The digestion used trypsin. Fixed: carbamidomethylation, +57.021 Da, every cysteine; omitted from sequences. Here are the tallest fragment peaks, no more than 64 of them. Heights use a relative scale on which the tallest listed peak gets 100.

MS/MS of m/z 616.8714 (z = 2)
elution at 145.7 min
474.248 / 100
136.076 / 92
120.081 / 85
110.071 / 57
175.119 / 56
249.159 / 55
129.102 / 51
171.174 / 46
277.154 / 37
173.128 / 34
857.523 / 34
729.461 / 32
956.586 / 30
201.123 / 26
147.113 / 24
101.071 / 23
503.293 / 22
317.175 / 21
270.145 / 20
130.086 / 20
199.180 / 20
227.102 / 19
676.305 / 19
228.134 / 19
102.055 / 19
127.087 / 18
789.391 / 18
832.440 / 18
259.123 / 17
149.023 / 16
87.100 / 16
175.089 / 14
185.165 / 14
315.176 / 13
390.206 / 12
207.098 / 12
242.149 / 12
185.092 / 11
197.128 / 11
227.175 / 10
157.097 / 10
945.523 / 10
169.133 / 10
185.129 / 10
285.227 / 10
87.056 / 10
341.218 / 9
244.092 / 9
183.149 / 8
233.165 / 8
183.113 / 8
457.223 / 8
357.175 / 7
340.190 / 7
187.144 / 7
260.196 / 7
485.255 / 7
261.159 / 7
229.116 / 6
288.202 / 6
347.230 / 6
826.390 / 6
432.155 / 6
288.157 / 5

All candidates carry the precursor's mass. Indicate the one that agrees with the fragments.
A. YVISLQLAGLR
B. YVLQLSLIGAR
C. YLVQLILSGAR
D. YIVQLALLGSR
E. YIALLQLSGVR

Best fit: C
How many b and y ions match? 4 for A, 3 for B, 7 for C, 5 for D and 3 for E.

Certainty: confident, 99%
What each peak is: [(101.071, "imm Q"), (136.076, "imm Y"), (175.119, "y1+"), (249.159, "a2+"), (277.154, "b2+"), (341.218, "int. LVQ"), (390.206, "y4+"), (503.293, "y5+"), (729.461, "y7+"), (857.523, "y8+"), (956.586, "y9+")]